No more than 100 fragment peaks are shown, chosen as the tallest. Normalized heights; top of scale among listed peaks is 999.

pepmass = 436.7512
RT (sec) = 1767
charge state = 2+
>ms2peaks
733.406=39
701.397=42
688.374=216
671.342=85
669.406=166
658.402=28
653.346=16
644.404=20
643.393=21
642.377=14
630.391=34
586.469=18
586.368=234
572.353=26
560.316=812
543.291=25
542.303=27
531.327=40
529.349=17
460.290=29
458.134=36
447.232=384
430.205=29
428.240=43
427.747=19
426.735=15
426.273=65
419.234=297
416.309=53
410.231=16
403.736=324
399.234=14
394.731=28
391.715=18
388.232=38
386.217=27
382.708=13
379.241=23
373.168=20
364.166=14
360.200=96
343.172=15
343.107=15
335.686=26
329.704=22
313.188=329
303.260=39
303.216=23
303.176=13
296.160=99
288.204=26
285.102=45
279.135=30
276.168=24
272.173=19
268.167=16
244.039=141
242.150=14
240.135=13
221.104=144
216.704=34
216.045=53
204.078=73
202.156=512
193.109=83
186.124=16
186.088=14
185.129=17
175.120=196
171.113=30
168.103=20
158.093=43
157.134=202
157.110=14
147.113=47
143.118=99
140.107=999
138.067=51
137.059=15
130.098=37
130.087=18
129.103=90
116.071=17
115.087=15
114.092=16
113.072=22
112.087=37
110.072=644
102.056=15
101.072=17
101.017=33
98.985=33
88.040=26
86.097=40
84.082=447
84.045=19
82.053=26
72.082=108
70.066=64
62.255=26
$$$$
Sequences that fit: {"K(+56.03)QLSGQR": "90%"}
PTMs: propionylation on K1; Calculated monoisotopic mass: 871.4876 Da; Error: +0.3 ppm; Matched intensity: 31%; Backbone bonds with an ion: 6 of 6; Taxon: Homo sapiens; Observed mass: 871.488 Da; Residues the ladder does not order: none
Fragment matches: 560.316 = y5, 447.232 = y4, 313.188 = b2, 688.374 = y6, 157.134 = a1, 175.120 = y1, 296.160 = b2-NH3, 360.200 = y3, 426.273 = b3, 158.093 = y1-NH3, 428.240 = precursor-NH3++, 86.097 = Imm-L/I, 112.087 = Imm-R-NH3, 430.205 = y4-NH3, 542.303 = y5-H2O, 335.686 = y6-H2O++, 543.291 = y5-NH3, 427.747 = precursor-H2O++, 84.045 = Imm-Q-NH3, 101.072 = Imm-Q, 343.172 = y3-NH3, 157.110 = y1-H2O, 303.176 = y2

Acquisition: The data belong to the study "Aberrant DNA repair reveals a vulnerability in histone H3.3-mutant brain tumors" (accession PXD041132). Sample source (organism): Homo sapiens. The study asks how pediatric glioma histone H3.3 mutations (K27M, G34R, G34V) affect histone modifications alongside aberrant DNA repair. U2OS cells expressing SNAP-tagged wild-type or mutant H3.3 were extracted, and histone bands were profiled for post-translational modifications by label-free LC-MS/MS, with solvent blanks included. The sample: strain: U2OS; material: cells (histone gel bands from total extract). Enzymatic digestion was performed using trypsin. Run on Q Exactive HF, fragmented with HCD.